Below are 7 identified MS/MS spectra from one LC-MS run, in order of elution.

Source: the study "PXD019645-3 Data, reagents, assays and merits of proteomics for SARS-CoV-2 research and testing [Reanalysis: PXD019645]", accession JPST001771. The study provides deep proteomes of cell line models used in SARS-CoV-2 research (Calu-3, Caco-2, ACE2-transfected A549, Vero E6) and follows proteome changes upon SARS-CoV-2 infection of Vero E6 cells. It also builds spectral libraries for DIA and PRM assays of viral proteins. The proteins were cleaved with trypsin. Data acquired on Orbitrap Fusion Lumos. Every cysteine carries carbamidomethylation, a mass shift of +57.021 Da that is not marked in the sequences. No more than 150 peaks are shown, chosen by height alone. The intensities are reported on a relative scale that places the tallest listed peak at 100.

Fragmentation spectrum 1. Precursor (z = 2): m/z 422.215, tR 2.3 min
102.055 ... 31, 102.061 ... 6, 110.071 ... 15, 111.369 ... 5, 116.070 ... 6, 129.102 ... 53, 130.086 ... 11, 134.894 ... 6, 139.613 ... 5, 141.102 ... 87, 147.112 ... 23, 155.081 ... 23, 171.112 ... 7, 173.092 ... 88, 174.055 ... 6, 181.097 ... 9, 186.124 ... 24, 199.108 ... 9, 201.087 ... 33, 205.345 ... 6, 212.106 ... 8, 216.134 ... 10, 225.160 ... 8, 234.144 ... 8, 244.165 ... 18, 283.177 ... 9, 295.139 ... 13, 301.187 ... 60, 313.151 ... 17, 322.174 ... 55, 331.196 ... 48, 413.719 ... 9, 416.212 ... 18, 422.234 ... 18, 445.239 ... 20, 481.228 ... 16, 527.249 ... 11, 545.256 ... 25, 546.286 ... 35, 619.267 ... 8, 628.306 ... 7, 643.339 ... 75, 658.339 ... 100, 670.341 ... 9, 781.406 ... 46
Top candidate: AEPTNPSK
Estimated probability: 0.99
Next best: none in contention
Modifications: none
Intensity explained: 47%
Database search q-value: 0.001
Order taken from the database: A1-E2
Peak labels: y1 +K at 147.112, y2 +S at 234.144, y3 +P at 331.196, y4 +N at 445.239, y5 +T at 546.286, y6 +P at 643.339, y6++ at 322.174, b2 +AE at 201.087, y1-H2O at 129.102, y1-NH3 at 130.086, y2-H2O at 216.134, a2 at 173.092, internal PTN-H2O at 295.139, internal PTN at 313.151, imm(E) at 102.055

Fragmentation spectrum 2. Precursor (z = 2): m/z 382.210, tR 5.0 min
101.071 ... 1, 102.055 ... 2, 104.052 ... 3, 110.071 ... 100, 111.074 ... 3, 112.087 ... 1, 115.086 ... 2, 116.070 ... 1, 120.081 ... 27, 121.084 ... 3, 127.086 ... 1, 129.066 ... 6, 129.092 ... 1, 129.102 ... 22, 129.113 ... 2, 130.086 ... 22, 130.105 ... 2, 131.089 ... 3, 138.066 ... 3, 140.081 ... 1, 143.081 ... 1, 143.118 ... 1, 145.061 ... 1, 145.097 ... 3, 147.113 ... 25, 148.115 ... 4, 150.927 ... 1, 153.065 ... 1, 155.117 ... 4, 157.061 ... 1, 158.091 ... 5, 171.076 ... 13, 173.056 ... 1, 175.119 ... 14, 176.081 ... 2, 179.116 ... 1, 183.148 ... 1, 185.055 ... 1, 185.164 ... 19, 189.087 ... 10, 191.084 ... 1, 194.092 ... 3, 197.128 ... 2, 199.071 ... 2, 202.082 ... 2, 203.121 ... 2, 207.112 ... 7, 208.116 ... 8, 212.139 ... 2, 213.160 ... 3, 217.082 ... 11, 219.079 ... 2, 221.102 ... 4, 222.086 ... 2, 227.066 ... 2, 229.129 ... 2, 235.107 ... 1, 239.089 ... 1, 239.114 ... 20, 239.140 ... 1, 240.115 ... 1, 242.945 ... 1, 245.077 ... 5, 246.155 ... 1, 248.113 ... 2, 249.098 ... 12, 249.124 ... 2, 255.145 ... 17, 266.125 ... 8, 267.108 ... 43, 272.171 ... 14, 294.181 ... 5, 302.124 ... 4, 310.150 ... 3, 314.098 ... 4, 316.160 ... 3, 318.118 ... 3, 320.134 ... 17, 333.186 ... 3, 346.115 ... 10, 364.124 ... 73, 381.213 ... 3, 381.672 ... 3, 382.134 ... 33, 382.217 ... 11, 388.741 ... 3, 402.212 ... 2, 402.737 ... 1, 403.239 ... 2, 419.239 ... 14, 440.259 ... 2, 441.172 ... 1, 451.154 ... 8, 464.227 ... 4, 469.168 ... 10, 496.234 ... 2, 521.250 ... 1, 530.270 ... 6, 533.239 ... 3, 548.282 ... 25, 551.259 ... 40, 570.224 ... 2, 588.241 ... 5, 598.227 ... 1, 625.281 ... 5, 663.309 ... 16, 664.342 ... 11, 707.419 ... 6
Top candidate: VLSMSAR
Estimated probability: 0.90
Next best: none in contention
Modifications: none
Intensity explained: 13%
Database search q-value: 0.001
Order taken from the database: none
Peak labels: y1 +R at 175.119, y2 +A at 246.155, y3 +S at 333.186, y4 +M at 464.227, y5 +S at 551.259, y6 +L at 664.342, b2 +VL at 213.160, y1-NH3 at 158.091, y2-NH3 at 229.129, y3-NH3 at 316.160, a2 at 185.164, imm(M) at 104.052, imm(R-NH3) at 112.087, imm(R) at 129.113

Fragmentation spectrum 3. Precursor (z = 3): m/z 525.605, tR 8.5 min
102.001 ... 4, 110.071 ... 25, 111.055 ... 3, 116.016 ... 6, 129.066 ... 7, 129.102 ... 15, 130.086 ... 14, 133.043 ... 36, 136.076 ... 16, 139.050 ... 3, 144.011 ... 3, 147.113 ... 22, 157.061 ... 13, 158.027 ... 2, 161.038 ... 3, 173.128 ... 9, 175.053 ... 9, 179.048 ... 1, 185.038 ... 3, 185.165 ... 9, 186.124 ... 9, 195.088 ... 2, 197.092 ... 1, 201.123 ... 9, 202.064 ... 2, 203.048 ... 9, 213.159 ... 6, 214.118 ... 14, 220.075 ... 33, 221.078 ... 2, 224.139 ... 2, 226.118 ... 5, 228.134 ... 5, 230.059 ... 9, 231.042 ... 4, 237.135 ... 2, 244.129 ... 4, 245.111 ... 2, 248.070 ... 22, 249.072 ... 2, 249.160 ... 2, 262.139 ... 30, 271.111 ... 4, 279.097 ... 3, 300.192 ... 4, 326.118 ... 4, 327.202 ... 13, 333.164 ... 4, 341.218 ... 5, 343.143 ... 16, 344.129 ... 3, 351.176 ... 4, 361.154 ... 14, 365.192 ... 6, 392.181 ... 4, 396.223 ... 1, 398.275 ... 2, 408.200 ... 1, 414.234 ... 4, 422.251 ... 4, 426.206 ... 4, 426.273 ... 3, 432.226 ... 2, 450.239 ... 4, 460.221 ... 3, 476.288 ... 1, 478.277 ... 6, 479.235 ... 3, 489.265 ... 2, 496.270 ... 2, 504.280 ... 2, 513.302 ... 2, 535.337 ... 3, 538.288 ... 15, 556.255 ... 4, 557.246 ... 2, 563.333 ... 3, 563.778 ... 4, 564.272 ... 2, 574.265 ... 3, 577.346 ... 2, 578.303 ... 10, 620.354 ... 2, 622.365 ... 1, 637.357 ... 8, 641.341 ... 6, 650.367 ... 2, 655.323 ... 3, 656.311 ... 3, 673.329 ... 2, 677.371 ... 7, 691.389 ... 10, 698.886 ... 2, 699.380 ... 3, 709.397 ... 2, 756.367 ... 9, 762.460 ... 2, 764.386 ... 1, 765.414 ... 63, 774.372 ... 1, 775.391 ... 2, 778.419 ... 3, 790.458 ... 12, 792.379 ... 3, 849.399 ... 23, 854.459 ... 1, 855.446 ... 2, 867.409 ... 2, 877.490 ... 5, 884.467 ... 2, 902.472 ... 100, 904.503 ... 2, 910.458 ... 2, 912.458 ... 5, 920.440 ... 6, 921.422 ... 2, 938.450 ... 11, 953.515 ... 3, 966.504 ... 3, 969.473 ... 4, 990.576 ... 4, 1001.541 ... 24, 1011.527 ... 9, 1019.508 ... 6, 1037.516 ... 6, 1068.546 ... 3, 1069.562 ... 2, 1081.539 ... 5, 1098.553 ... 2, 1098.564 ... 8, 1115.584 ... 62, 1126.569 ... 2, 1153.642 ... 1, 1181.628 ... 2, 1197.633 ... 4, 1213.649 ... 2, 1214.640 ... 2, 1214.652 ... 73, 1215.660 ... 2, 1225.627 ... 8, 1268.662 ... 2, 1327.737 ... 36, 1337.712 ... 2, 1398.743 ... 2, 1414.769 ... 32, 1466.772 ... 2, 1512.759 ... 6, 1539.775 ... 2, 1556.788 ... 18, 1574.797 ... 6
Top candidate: CSLVNVHGAVLYDK
Estimated probability: 0.99
Next best: none in contention
Modifications: only the fixed ones
Intensity explained: 74%
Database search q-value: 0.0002
Order taken from the database: L11-Y12
Peak labels: y1 +K at 147.113, y2 +D at 262.139, y4 +LY at 538.288, y5 +V at 637.357, y7 +GA at 765.414, y8 +H at 902.472, y9 +V at 1001.541, y10 +N at 1115.584, y11 +V at 1214.652, y12 +L at 1327.737, y13 +S at 1414.769, b2 +CS at 248.070, b3 +L at 361.154, b4 +V at 460.221, b5 +N at 574.265, b6 +V at 673.329, b8 +HG at 867.409, b9 +A at 938.450, b10 +V at 1037.516, y1-H2O at 129.102, y1-NH3 at 130.086, y2-H2O at 244.129, y2-NH3 at 245.111, y8-H2O at 884.467, y10-NH3 at 1098.564, y11-NH3 at 1197.633, y13-H2O++ at 698.886, y13-NH3++ at 699.380, b2-H2O at 230.059, b3-H2O at 343.143, b5-H2O at 556.255, b6-H2O at 655.323, b6-NH3 at 656.311, b7-H2O at 792.379, b8-H2O at 849.399, b9-H2O at 920.440, b9-NH3 at 921.422, b10-H2O at 1019.508, a1 at 133.043, a2 at 220.075, a4 at 432.226, a9 at 910.458, parent at 1574.797, internal GA at 129.066, internal SL-CO at 173.128, internal LV-CO at 185.165, internal VN-CO at 186.124, internal HG at 195.088, internal SL at 201.123, internal LV at 213.159, internal VN at 214.118, internal GAV at 228.134, internal VH at 237.135, internal YD at 279.097, internal SLV at 300.192, internal LVN at 327.202, internal GAVL at 341.218, internal NVH at 351.176, internal VHGA at 365.192, internal LYD at 392.181, internal NVHG at 408.200, internal SLVN at 414.234, internal LVNV at 426.273, imm(H) at 110.071, imm(Y) at 136.076, a2 isotope at 221.078, b2 isotope at 249.072, y11 isotope at 1215.660

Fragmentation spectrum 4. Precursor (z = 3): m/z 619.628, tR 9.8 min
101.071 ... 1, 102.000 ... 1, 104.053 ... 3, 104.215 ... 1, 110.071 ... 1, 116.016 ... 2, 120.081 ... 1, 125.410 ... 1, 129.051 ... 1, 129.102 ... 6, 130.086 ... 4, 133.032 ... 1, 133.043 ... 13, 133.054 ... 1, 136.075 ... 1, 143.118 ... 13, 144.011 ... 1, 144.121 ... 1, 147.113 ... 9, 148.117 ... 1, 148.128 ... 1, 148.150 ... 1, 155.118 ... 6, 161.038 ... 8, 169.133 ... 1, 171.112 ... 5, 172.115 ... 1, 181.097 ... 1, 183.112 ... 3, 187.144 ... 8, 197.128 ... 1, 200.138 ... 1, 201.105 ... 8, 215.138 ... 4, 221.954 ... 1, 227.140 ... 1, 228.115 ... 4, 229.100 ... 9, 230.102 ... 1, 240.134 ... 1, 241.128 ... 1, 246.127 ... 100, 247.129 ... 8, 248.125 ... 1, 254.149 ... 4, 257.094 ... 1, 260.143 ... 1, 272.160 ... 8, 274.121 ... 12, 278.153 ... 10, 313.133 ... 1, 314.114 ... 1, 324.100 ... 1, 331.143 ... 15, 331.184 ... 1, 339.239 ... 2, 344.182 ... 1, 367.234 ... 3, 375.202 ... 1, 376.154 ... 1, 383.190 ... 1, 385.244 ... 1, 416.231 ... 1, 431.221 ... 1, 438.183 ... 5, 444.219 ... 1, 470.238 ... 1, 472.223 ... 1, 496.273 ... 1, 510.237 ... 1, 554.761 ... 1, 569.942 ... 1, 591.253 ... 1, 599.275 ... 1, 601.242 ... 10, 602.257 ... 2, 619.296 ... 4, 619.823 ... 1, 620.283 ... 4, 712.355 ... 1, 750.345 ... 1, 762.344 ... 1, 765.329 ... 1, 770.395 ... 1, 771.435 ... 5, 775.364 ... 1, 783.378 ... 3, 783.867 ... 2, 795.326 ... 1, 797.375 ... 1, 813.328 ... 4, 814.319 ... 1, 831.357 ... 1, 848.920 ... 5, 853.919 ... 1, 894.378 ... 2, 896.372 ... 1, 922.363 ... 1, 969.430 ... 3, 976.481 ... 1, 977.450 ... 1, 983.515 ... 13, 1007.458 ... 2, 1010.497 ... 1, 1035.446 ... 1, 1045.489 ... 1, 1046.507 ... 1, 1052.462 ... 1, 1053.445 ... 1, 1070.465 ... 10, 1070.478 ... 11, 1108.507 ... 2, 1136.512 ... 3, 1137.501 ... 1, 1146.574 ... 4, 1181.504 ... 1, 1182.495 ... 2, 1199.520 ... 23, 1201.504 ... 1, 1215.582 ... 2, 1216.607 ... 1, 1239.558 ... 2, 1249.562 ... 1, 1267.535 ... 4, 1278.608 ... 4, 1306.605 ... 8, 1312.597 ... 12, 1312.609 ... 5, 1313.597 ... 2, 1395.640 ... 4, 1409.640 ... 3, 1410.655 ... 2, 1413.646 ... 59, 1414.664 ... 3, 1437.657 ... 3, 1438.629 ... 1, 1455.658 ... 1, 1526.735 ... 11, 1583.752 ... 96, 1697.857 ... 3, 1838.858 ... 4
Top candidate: CIGITIETRPDYCMK
Estimated probability: 0.99
Next best: none in contention
Modifications: only the fixed ones
Intensity explained: 72%
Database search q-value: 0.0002
Order taken from the database: P10-D11
Peak labels: y1 +K at 147.113, y2 +M at 278.153, y3 +C at 438.183, y4 +Y at 601.242, y6 +PD at 813.328, y7 +R at 969.430, y8 +T at 1070.478, y9 +E at 1199.520, y10 +I at 1312.597, y11 +T at 1413.646, y12 +I at 1526.735, y13 +G at 1583.752, y14++ +I at 848.920, b2 +CI at 274.121, b3 +G at 331.143, y1-H2O at 129.102, y1-NH3 at 130.086, y2-H2O at 260.143, y8-H2O at 1052.462, y8-NH3 at 1053.445, y9-H2O at 1181.504, y9-NH3 at 1182.495, y9-H2O++ at 591.253, y11-H2O at 1395.640, y13-H2O++ at 783.378, y13-NH3++ at 783.867, b3-H2O at 313.133, a1 at 133.043, a2 at 246.127, internal IG-CO at 143.118, internal IG at 171.112, internal IT-CO at 187.144, internal IT-H2O at 197.128, internal IT at 215.138, internal GIT-H2O at 254.149, internal GIT at 272.160, internal YC at 324.100, internal TIE at 344.182, internal IGIT at 385.244, internal TRPD at 470.238, imm(M) at 104.053, imm(Y) at 136.075, internal IG-CO isotope at 144.121, y1 isotope at 148.117, internal IG isotope at 172.115, a2 isotope at 247.129, y10 isotope at 1313.597

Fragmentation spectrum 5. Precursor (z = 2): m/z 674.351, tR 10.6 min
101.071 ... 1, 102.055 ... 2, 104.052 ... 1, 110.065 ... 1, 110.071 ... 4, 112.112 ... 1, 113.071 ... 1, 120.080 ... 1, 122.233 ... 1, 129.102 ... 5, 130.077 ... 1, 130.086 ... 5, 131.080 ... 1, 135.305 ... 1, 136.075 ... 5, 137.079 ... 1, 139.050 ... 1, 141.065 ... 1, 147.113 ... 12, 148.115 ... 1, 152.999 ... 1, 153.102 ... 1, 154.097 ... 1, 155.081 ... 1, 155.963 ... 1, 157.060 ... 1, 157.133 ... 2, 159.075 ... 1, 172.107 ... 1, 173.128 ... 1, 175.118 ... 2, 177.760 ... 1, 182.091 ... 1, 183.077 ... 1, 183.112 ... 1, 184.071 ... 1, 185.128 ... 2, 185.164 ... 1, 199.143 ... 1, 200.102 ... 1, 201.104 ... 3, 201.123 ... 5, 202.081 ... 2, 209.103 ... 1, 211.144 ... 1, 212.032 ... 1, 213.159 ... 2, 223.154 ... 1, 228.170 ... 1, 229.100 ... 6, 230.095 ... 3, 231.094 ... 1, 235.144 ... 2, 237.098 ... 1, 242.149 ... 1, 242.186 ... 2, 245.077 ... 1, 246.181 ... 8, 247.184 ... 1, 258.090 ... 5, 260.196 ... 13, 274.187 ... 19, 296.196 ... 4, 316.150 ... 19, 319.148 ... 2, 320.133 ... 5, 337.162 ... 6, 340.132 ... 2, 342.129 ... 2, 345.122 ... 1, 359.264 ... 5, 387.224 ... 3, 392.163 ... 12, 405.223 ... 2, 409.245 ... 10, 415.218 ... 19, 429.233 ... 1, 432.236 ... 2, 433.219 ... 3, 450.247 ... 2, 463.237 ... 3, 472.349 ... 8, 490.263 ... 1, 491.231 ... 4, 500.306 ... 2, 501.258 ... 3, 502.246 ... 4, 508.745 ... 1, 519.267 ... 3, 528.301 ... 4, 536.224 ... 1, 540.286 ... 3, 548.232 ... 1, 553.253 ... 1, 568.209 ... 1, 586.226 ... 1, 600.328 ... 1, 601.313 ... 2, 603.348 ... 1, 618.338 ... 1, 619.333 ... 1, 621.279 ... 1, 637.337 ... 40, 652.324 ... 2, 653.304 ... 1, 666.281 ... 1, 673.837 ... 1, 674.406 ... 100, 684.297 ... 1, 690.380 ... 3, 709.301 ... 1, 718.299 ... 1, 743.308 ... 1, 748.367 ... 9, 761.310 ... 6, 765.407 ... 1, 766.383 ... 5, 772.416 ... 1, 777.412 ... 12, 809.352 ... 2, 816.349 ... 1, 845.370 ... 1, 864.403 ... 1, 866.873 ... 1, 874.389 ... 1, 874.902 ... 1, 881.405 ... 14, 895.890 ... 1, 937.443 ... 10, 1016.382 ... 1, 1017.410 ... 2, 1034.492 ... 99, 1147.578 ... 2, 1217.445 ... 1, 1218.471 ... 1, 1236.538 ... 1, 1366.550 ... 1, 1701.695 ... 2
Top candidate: LSIPCSSITDVR
Estimated probability: 0.99
Next best: none in contention
Modifications: only the fixed ones
Intensity explained: 30%
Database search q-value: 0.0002
Order taken from the database: L1-S2, T9-D10
Peak labels: y1 +R at 175.118, y2 +V at 274.187, y4 +TD at 490.263, y5 +I at 603.348, y6 +S at 690.380, y7 +S at 777.412, y8 +C at 937.443, y9 +P at 1034.492, y10 +I at 1147.578, b2 +LS at 201.123, y9-H2O++ at 508.745, b2-H2O at 183.112, b3-H2O at 296.196, a2 at 173.128, internal TDV at 316.150, internal PCS at 345.122, internal ITDV at 429.233

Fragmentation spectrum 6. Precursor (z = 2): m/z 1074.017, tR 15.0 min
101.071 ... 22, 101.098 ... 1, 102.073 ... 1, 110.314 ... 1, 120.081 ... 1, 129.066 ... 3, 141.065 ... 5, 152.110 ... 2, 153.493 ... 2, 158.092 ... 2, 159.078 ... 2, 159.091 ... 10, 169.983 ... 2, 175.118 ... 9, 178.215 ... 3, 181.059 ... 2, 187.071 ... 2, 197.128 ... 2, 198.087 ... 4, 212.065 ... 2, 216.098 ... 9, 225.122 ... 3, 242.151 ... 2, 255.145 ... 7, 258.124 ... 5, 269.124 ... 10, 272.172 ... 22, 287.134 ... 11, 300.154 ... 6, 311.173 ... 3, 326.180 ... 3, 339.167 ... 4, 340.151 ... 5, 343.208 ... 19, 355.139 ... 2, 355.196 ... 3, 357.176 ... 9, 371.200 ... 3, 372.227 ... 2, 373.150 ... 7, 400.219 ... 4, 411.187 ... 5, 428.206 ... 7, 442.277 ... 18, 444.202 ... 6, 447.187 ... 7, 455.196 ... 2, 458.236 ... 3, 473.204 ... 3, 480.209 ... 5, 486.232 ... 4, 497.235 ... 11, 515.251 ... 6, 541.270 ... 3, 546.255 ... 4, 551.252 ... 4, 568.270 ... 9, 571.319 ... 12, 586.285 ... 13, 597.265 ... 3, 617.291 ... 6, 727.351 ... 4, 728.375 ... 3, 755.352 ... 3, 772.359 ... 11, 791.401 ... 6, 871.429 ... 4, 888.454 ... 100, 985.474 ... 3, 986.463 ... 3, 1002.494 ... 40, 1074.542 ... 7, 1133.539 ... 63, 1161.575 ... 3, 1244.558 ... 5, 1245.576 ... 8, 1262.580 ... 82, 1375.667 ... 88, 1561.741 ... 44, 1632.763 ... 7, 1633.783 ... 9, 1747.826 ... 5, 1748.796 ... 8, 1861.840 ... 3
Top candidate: ASQLDAWLEMNPGYEVAPR
Estimated probability: 0.99
Next best: none in contention
Modifications: none
Intensity explained: 84%
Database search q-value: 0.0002
Order taken from the database: A1-S2, G13-Y14
Peak labels: y1 +R at 175.118, y2 +P at 272.172, y3 +A at 343.208, y4 +V at 442.277, y5 +E at 571.319, y7 +GY at 791.401, y8 +P at 888.454, y9 +N at 1002.494, y10 +M at 1133.539, y11 +E at 1262.580, y12 +L at 1375.667, y13 +W at 1561.741, y14 +A at 1632.763, y15 +D at 1747.826, b2 +AS at 159.078, b3 +Q at 287.134, b4 +L at 400.219, b5 +D at 515.251, b6 +A at 586.285, b7 +W at 772.359, y1-NH3 at 158.092, y2-NH3 at 255.145, y3-NH3 at 326.180, y8-NH3 at 871.429, y9-NH3 at 985.474, y11-H2O at 1244.558, y17-NH3++ at 986.463, b2-H2O at 141.065, b3-H2O at 269.124, b5-H2O at 497.235, b6-H2O at 568.270, internal DA at 187.071, internal SQ-H2O at 198.087, internal SQ at 216.098, internal QL at 242.151, internal AW at 258.124, internal LDA at 300.154, internal QLD at 357.176, internal DAW at 373.150, internal PGYE at 447.187, internal LDAW at 486.232, internal PGYEV at 546.255, internal PGYEVA at 617.291, imm(Q) at 101.071, imm(W) at 159.091, imm(Q) isotope at 102.073

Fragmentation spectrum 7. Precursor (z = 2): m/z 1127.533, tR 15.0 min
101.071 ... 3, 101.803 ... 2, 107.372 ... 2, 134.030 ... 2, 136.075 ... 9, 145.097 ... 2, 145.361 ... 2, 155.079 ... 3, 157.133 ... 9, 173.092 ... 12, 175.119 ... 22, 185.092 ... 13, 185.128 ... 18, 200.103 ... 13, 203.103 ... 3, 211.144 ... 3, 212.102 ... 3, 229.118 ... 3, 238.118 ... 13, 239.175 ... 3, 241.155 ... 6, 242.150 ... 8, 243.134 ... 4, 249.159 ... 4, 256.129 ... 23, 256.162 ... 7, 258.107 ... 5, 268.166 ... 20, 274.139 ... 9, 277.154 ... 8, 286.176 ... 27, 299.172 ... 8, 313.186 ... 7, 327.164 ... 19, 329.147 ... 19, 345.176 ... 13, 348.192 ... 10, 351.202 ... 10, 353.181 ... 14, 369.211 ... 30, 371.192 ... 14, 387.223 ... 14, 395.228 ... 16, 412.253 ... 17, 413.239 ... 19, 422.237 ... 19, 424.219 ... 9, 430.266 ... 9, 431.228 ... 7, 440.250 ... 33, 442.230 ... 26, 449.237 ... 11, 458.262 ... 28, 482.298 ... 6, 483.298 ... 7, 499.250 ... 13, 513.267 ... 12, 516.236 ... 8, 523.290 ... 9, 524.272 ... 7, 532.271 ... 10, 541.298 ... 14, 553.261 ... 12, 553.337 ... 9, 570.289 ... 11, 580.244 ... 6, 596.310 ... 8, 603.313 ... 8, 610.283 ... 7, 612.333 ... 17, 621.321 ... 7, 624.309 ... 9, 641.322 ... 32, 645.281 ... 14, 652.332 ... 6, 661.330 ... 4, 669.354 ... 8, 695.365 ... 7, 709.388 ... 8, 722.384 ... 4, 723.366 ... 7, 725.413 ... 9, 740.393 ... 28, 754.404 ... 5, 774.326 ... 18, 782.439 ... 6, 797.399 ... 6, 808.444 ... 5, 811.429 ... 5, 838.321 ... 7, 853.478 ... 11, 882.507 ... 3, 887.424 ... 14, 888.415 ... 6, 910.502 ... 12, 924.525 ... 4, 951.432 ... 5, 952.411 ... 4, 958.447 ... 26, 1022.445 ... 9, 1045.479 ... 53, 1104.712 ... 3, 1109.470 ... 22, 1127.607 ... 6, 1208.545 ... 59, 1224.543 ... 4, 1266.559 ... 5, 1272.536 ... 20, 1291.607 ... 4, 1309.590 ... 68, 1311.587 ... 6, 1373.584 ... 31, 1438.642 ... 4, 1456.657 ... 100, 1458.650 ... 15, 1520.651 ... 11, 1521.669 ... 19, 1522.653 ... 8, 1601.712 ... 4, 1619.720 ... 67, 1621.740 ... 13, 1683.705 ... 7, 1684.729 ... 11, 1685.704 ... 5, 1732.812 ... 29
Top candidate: LATTALYFTYSALEEEM(+15.99)ER
Estimated probability: 0.99
Next best: none in contention
Modifications: oxidation on M17
Intensity explained: 51%
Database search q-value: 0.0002
Order taken from the database: L1-A2, A12-L13, E16-E18
Peak labels: y1 +R at 175.119, y4 +EM(+15.99)E at 580.244, y6 +EE at 838.321, y8 +AL at 1022.445, y9 +S at 1109.470, y10 +Y at 1272.536, y11 +T at 1373.584, y12 +F at 1520.651, y13 +Y at 1683.705, b2 +LA at 185.128, b3 +T at 286.176, b4 +T at 387.223, b5 +A at 458.262, y4-CH4SO at 516.236, y5-CH4SO at 645.281, y6-CH4SO at 774.326, y8-CH4SO at 958.447, y9-CH4SO at 1045.479, y10-CH4SO at 1208.545, y11-CH4SO at 1309.590, y12-CH4SO at 1456.657, y13-CH4SO at 1619.720, b3-H2O at 268.166, b4-H2O at 369.211, b5-H2O at 440.250, b6-H2O at 553.337, a2 at 157.133, a5 at 430.266, internal ATT-H2O at 256.129, internal ATT at 274.139, internal ATTA at 345.176, internal ALY at 348.192, internal LYF at 424.219, internal TALY at 449.237, imm(Y) at 136.075